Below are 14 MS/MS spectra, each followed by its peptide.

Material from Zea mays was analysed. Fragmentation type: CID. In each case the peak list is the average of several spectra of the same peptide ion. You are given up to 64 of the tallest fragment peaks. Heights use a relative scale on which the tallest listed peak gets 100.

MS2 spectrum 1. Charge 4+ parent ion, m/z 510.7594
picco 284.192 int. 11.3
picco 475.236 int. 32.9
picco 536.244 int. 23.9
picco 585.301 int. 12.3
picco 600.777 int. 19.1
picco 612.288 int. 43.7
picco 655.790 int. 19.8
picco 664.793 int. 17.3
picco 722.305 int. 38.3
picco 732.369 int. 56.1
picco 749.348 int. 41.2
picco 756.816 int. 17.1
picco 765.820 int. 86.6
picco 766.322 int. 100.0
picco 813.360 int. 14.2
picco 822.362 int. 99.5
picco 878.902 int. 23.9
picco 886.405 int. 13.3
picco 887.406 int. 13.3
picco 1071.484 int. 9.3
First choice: VLAILSDEQGQHHHGWGR
ID confidence: 0.99
Next best: none
Modified residues: none | Order not shown by the fragments: V1-A3, E8-Q9, G10-Q11, G15-R18
Peak identities: y4 at 475.236; y5 at 612.288; y6 at 749.348; y7 at 886.405; y9 at 1071.484; y9^2 at 536.244; y11^2 at 664.793; y12^2 at 722.305; y13^2 at 765.820; y14^2 at 822.362; y15^2 at 878.902; b3 at 284.192; y11-H2O^2 at 655.790; y13-H2O^2 at 756.816; y14-H2O^2 at 813.360; y13^2+i at 766.322; y7+i at 887.406

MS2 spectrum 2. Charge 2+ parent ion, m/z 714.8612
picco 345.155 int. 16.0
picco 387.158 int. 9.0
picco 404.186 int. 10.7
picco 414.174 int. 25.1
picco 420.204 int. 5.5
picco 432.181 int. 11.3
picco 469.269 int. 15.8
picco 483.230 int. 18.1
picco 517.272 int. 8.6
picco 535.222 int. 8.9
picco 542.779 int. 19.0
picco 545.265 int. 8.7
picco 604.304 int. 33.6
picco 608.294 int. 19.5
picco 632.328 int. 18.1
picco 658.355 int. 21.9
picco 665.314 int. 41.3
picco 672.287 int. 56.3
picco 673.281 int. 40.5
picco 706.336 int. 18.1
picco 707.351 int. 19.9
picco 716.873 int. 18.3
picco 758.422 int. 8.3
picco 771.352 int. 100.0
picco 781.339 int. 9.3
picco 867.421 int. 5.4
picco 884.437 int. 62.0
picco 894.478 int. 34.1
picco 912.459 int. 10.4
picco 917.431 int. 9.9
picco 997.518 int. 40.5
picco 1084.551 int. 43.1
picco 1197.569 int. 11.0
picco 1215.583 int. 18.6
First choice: VNMSLIVHDSDAK
ID confidence: 0.99
Next best: none
Modified residues: none | Order not shown by the fragments: S10-K13
Peak identities: y4 at 420.204; y5 at 535.222; y6 at 672.287; y7 at 771.352; y8 at 884.437; y9 at 997.518; y10 at 1084.551; y10^2 at 542.779; y11 at 1215.583; y11^2 at 608.294; y12^2 at 665.314; b3 at 345.155; b4 at 432.181; b5 at 545.265; b6 at 658.355; b8 at 894.478; y8-NH3 at 867.421; y11-H2O at 1197.569; b4-H2O at 414.174; a4 at 404.186; a5 at 517.272; prec-NH3^2 at 706.336; y6+i at 673.281

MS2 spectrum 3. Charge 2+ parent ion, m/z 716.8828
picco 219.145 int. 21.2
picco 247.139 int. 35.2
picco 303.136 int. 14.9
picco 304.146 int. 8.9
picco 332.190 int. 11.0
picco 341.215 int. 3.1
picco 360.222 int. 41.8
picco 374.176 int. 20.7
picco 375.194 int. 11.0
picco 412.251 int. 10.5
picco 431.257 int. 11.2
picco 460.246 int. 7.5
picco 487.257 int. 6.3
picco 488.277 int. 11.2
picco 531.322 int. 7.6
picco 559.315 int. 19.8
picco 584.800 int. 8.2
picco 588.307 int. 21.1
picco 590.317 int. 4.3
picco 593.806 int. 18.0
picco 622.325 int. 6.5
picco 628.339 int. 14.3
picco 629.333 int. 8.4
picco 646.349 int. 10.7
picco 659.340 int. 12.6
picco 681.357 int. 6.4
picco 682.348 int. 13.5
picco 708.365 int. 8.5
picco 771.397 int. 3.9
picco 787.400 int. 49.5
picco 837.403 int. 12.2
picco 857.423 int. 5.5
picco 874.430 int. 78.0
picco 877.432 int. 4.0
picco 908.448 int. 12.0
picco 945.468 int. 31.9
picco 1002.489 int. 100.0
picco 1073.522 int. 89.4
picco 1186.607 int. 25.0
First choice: VFLAGASAGATIAHF
ID confidence: 0.99
Next best: none
Modified residues: none | Order not shown by the fragments: V1-F2, A8-G9, H14-F15
Peak identities: y2 at 303.136; y3 at 374.176; y4 at 487.257; y5 at 588.307; y6 at 659.340; y8 at 787.400; y9 at 874.430; y10 at 945.468; y11 at 1002.489; y12 at 1073.522; y13 at 1186.607; y13^2 at 593.806; b2 at 247.139; b3 at 360.222; b4 at 431.257; b5 at 488.277; b6 at 559.315; b7 at 646.349; y13-H2O^2 at 584.800; b7-H2O at 628.339; a2 at 219.145; a6 at 531.322; prec-NH3^2 at 708.365; internal FLA at 332.190; b7-H2O+i at 629.333

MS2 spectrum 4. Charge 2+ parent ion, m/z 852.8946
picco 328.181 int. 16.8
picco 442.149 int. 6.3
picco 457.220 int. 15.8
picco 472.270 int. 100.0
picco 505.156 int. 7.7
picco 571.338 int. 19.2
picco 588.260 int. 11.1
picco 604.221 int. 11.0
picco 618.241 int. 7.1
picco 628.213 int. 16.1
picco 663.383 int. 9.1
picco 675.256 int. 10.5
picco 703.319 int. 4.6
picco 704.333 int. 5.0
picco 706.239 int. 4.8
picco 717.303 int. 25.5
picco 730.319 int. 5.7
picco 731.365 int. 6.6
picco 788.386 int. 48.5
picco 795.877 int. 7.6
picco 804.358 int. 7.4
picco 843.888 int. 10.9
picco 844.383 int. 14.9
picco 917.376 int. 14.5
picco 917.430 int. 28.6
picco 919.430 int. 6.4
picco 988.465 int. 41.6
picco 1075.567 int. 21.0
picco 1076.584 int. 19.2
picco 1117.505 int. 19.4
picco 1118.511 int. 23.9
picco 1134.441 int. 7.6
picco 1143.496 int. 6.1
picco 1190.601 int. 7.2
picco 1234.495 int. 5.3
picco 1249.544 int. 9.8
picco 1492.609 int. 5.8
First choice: VLDEMEAEGC[Carbamidomethyl]VPDLK
ID confidence: 0.99
Next best: none
Modified residues: carbamidomethylation on C10 | Order not shown by the fragments: V1-L2, P12-K15
Peak identities: y4 at 472.270; y5 at 571.338; y6 at 731.365; y7 at 788.386; y8 at 917.430; y9 at 988.465; y10 at 1117.505; y13 at 1492.609; b3 at 328.181; b4 at 457.220; b5 at 588.260; b6 at 717.303; b8 at 917.376; b10 at 1134.441; internal DEME at 505.156; y10+i at 1118.511

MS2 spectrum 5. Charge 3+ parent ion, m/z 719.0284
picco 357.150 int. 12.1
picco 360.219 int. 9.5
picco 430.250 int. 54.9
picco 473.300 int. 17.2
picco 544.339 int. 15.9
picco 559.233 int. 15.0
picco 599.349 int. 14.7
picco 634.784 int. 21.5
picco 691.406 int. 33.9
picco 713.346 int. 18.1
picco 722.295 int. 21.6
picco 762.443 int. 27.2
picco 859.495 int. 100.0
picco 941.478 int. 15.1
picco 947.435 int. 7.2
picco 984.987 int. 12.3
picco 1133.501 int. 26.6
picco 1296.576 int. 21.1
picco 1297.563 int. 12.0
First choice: WSTSIKDEEGYPAFALVNK
ID confidence: 0.99
Next best: none
Modified residues: none | Order not shown by the fragments: T3-E8, E9-G10, V17-K19
Peak identities: y3 at 360.219; y4 at 473.300; y5 at 544.339; y6 at 691.406; y7 at 762.443; y8 at 859.495; y8^2 at 430.250; y17^2 at 941.478; y18^2 at 984.987; b8 at 947.435; b10 at 1133.501; b3-H2O at 357.150; prec-NH3^3 at 713.346; internal PAFALV at 599.349

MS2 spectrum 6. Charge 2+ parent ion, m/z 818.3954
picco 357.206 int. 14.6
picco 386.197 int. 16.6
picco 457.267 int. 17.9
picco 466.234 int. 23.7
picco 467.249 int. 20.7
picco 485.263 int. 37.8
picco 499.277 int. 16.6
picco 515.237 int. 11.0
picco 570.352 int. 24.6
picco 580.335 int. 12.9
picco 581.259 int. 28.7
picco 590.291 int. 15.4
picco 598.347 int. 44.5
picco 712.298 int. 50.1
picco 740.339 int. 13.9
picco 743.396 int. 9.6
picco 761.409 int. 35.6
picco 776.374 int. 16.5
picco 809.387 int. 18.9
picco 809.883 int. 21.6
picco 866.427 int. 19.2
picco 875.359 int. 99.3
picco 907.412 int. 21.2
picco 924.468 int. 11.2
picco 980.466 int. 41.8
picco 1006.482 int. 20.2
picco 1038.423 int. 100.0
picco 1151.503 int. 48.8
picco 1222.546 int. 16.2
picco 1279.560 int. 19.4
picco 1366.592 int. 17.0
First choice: VGLSGALYYMDGFSR
ID confidence: 0.99
Next best: none
Modified residues: none | Order not shown by the fragments: V1-G2, G12-R15
Peak identities: y4 at 466.234; y5 at 581.259; y6 at 712.298; y7 at 875.359; y8 at 1038.423; y9 at 1151.503; y10 at 1222.546; y11 at 1279.560; y12 at 1366.592; y13^2 at 740.339; b4 at 357.206; b6 at 485.263; b7 at 598.347; b8 at 761.409; b9 at 924.468; b7-H2O at 580.335; b8-H2O at 743.396; a6 at 457.267; a7 at 570.352

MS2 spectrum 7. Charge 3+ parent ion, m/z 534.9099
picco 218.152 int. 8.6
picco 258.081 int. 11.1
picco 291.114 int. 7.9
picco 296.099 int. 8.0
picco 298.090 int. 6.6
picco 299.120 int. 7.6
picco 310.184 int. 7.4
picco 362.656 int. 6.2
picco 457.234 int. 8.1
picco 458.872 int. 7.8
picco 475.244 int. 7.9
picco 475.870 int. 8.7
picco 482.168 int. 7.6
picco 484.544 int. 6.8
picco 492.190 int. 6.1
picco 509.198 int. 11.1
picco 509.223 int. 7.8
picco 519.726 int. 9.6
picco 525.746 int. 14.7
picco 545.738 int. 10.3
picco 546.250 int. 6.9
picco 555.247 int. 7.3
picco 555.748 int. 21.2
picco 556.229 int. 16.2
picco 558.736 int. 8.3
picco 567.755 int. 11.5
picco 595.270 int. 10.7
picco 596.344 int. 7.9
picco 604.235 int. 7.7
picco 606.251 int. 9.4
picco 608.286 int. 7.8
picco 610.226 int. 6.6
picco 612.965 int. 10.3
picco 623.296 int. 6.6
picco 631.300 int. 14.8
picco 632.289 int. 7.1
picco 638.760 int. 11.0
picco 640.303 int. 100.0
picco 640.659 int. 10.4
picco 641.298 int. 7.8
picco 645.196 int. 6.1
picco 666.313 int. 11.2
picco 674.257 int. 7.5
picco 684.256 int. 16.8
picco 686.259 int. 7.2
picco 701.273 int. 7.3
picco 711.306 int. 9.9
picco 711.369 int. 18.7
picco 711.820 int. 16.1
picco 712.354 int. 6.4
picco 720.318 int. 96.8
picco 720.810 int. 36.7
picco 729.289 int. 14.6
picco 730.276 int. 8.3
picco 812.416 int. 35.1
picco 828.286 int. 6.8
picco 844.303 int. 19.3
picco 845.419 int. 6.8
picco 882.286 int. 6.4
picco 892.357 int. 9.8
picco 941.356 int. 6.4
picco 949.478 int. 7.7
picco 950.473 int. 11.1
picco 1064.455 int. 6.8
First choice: YC[Carbamidomethyl]GIC[Carbamidomethyl]HTDIHQAK
ID confidence: 0.99
Next best: none
Modified residues: carbamidomethylation on C2 and carbamidomethylation on C5 | Protein match: Probable cinnamyl alcohol dehydrogenase (CAD, O24562) | Order not shown by the fragments: G3-I4, I9-Q11, A12-K13
Peak identities: y2 at 218.152; y5 at 596.344; y6 at 711.369; y7 at 812.416; y8 at 949.478; y8^2 at 475.244; y9^2 at 555.247; y11^2 at 640.303; y12^2 at 720.318; b7 at 892.357; y9-H2O^2 at 546.250; y11-H2O^2 at 631.300; y12-H2O^2 at 711.306; y12-NH3^2 at 711.820; b11-H2O^2 at 684.256; a2 at 296.099; internal C[Carbamidomethyl]H at 298.090; y12^2+i at 720.810

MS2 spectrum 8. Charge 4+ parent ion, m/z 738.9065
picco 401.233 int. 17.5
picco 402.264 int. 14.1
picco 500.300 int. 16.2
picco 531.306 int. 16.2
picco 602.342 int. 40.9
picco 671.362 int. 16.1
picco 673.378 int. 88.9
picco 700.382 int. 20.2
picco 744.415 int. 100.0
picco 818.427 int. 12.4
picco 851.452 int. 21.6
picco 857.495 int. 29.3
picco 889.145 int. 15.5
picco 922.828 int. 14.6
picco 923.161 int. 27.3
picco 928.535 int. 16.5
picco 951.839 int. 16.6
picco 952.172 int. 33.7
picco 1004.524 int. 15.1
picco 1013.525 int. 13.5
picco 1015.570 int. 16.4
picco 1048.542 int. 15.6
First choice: VSTLVVAEHEGGFVKPSSLSALAAAEAIAK
ID confidence: 0.90
Next best: none
Modified residues: none | Order not shown by the fragments: V6-K15, P16-L19, A27-K30
Peak identities: y4 at 402.264; y5 at 531.306; y6 at 602.342; y7 at 673.378; y8 at 744.415; y9 at 857.495; y10 at 928.535; y11 at 1015.570; y15^2 at 700.382; y25^3 at 818.427; y26^3 at 851.452; y27^3 at 889.145; y28^3 at 922.828; y29^3 at 951.839; b4 at 401.233; b5 at 500.300; b21^2 at 1048.542; y28^3+i at 923.161; y29^3+i at 952.172

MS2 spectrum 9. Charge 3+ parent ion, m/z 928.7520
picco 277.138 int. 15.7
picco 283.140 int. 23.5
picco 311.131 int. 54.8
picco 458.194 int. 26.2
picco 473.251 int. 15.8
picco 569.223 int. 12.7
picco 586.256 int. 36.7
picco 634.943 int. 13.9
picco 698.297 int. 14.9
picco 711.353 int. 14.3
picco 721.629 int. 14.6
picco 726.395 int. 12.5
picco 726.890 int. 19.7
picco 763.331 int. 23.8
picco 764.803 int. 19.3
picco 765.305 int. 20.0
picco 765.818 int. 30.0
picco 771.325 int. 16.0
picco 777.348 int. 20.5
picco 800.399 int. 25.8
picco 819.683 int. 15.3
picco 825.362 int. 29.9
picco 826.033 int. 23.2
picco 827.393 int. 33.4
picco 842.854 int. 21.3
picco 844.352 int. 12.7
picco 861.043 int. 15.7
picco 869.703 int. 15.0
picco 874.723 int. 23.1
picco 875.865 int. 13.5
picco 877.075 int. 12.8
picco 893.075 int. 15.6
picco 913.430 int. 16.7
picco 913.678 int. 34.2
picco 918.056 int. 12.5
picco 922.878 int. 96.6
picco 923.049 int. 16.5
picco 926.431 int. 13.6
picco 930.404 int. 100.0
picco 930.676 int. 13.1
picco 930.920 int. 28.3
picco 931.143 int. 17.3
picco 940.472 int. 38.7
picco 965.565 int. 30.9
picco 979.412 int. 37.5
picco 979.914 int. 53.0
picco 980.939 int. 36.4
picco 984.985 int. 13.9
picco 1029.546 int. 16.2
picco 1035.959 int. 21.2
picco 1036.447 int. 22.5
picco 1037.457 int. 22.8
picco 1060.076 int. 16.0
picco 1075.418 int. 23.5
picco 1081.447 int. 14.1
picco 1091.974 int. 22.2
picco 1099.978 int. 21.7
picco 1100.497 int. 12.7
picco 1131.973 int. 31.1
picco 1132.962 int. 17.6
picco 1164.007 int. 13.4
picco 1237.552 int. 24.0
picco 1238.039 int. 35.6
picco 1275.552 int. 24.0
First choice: YFFQQLIC[Carbamidomethyl]GVSYC[Carbamidomethyl]HHMQIC[Carbamidomethyl]HR
ID confidence: 0.90
Next best: none
Modified residues: carbamidomethylation on C8, carbamidomethylation on C13 and carbamidomethylation on C19 | Order not shown by the fragments: Y1-F2, G9-V10, S11-H15, Q17-R21
Peak identities: y6 at 844.352; y11^2 at 764.803; y13^2 at 842.854; y14^2 at 922.878; y15^2 at 979.412; y16^2 at 1035.959; y17^2 at 1099.978; y18^2 at 1164.007; y19^2 at 1237.552; y19^3 at 825.362; b2 at 311.131; b3 at 458.194; b4 at 586.256; b6 at 827.393; b7 at 940.472; b8 at 1100.497; b16^2 at 1036.447; b4-NH3 at 569.223; b17-NH3^2 at 1091.974; a2 at 283.140; prec-NH3^3 at 923.049; y11^2+i at 765.305; y11^2+2i at 765.818; y15^2+i at 979.914; y19^2+i at 1238.039

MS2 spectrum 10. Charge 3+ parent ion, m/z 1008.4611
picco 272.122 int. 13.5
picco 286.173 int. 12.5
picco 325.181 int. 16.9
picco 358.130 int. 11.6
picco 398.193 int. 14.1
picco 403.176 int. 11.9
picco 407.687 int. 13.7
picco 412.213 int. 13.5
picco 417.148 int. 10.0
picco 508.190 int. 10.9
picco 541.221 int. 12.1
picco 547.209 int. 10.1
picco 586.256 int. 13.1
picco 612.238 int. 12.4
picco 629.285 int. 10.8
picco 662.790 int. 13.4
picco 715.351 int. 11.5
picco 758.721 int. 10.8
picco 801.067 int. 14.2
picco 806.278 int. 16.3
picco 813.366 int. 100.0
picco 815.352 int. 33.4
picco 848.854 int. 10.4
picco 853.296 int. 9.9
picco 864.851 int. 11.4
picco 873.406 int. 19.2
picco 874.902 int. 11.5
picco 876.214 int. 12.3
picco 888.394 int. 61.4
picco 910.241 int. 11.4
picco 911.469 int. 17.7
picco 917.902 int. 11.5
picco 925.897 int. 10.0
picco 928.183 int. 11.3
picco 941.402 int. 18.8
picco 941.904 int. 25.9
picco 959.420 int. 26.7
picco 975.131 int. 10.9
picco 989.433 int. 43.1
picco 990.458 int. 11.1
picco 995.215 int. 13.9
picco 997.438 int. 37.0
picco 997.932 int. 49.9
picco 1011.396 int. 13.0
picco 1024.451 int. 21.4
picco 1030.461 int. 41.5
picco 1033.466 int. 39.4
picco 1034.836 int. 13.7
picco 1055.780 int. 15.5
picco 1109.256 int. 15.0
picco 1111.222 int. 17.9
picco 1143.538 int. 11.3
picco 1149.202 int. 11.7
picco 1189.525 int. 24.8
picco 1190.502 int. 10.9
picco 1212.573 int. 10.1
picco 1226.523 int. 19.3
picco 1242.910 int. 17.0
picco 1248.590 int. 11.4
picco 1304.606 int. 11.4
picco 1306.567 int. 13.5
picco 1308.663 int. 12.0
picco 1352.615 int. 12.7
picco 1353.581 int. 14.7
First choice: VVSGSVDQSDQSYLDDGQIAAGW[Oxidation]VLTC[Carbamidomethyl]H
ID confidence: 0.90
Next best: none
Modified residues: oxidation on W23 and carbamidomethylation on C27 | Order not shown by the fragments: V1-S3, G4-D7, Q8-S12, L14-Q18, G22-W23, V24-L25, T26-H28
Peak identities: y3 at 417.148; y5 at 629.285; y7 at 888.394; y8 at 959.420; y9 at 1030.461; y10 at 1143.538; y16^2 at 917.902; y21^2 at 1190.502; b3 at 286.173; b12 at 1189.525; b13 at 1352.615; y6-H2O at 813.366; y8-H2O at 941.402; b4-H2O at 325.181; b5-H2O at 412.213

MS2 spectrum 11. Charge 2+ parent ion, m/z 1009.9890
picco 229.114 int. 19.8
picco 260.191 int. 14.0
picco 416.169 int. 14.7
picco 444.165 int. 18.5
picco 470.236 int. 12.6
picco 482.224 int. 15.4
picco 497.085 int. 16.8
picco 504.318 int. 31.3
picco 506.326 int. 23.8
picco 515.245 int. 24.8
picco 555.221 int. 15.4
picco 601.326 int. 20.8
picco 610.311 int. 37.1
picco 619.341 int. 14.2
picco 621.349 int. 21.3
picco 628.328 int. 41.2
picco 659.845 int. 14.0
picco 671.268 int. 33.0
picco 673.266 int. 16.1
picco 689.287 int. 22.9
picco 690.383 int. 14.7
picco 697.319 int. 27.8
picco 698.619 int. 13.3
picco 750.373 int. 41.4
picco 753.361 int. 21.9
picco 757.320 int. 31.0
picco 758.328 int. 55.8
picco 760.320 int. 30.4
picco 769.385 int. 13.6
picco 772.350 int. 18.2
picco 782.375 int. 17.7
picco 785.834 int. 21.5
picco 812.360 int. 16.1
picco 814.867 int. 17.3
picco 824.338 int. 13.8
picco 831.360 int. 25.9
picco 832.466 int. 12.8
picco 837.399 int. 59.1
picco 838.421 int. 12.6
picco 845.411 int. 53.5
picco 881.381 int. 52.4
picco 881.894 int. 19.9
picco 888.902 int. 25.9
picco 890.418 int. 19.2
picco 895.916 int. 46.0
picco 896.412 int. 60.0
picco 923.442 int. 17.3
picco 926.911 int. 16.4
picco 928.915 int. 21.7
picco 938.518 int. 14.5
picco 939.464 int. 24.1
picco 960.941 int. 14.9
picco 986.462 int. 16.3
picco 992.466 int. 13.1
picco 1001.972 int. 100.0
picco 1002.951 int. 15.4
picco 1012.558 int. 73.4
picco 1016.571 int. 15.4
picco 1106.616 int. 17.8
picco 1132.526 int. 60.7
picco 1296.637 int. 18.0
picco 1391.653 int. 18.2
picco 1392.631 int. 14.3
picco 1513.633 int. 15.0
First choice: VETQGIC[Carbamidomethyl]VGHTSMDMLLK
ID confidence: 0.99
Next best: none
Modified residues: carbamidomethylation on C7 | Order not shown by the fragments: V1-E2, Q4-G5, C7-V8, G9-T11, M15-L16, L17-K18
Peak identities: y2 at 260.191; y4 at 504.318; y5 at 619.341; y6 at 750.373; y7 at 837.399; y10 at 1132.526; y12 at 1391.653; y15^2 at 845.411; y16^2 at 895.916; b2 at 229.114; b5 at 515.245; b6 at 628.328; b14^2 at 758.328; y5-H2O at 601.326; y14-H2O^2 at 772.350; b6-H2O at 610.311; b15-H2O^2 at 814.867; internal ETQG at 416.169; y16^2+i at 896.412

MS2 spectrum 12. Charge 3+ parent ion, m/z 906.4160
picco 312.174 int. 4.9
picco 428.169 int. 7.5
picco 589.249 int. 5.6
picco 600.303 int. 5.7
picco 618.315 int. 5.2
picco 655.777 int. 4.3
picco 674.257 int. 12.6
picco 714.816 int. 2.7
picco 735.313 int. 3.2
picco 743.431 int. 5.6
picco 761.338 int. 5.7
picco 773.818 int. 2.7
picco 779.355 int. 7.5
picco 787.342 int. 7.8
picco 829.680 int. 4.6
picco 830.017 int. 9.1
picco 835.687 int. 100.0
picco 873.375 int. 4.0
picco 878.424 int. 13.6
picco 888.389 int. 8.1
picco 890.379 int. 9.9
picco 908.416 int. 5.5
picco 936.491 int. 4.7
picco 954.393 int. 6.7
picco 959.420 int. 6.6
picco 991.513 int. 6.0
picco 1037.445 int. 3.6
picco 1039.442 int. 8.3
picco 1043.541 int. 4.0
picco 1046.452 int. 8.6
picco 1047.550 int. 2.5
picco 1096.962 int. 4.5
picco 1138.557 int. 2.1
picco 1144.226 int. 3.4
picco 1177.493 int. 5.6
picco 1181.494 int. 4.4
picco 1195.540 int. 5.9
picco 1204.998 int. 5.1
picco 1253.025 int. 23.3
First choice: VIPGSADGLYEFGSFMSATLSC[Carbamidomethyl]DHR
ID confidence: 0.90
Next best: none
Modified residues: carbamidomethylation on C22 | Order not shown by the fragments: P3-A6, G8-L9, Y10-F15, S21-D23, H24-R25
Peak identities: y2 at 312.174; y5 at 674.257; y6 at 787.342; y7 at 888.389; y8 at 959.420; y9 at 1046.452; y10 at 1177.493; y10^2 at 589.249; y16^2 at 954.393; y18^2 at 1039.442; y19^2 at 1096.962; y23^2 at 1253.025; y23^3 at 835.687; y24^3 at 873.375; internal PGSAD at 428.169

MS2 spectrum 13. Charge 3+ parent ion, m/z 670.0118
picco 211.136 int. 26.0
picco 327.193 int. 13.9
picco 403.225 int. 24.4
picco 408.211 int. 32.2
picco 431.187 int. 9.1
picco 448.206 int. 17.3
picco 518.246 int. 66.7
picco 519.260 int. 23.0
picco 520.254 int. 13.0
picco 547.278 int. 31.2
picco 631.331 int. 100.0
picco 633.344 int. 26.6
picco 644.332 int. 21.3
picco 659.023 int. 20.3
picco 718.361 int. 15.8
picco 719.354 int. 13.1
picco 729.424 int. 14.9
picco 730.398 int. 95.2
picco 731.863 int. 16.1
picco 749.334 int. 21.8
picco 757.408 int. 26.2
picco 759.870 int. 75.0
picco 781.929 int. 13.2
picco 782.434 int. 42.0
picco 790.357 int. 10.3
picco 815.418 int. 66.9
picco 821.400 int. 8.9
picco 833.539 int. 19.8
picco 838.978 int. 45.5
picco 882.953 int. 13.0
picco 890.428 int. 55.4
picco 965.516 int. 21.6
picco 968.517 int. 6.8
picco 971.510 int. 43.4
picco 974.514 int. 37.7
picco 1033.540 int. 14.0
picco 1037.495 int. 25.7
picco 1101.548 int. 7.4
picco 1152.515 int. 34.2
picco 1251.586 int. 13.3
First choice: YVNLGPIVDFC[Carbamidomethyl]VIDLDR
ID confidence: 0.99
Next best: none
Modified residues: carbamidomethylation on C11 | Order not shown by the fragments: Y1-L4, L15-R17
Peak identities: y3 at 403.225; y4 at 518.246; y5 at 631.331; y6 at 730.398; y7 at 890.428; y8 at 1037.495; y8^2 at 519.260; y9 at 1152.515; y10 at 1251.586; y13^2 at 759.870; b5 at 547.278; b6 at 644.332; b7 at 757.408; b9 at 971.510; b10-NH3 at 1101.548; a7 at 729.424; internal VNL at 327.193; internal FC[Carbamidomethyl]VI at 520.254

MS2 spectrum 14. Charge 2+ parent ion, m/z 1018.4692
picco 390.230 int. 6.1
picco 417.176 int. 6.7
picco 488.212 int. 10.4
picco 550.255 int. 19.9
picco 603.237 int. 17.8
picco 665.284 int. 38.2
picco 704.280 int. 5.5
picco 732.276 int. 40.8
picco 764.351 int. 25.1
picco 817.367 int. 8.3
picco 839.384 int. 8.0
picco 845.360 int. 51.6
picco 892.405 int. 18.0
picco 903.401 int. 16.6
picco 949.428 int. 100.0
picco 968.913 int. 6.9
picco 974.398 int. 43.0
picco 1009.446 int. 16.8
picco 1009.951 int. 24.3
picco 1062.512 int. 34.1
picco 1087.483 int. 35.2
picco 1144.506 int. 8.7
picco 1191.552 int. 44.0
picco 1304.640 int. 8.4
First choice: VMEGADEIEIGQVDC[Carbamidomethyl]GVSK
ID confidence: 0.99
Next best: none
Modified residues: carbamidomethylation on C15 | Order not shown by the fragments: V1-M2, E3-G4, G16-K19
Peak identities: y4 at 390.230; y5 at 550.255; y6 at 665.284; y7 at 764.351; y8 at 892.405; y9 at 949.428; y10 at 1062.512; y11 at 1191.552; y12 at 1304.640; y17^2 at 903.401; b4 at 417.176; b5 at 488.212; b6 at 603.237; b7 at 732.276; b8 at 845.360; b9 at 974.398; b10 at 1087.483; b11 at 1144.506; a7 at 704.280; a8 at 817.367; prec-H2O^2 at 1009.446; prec-NH3^2 at 1009.951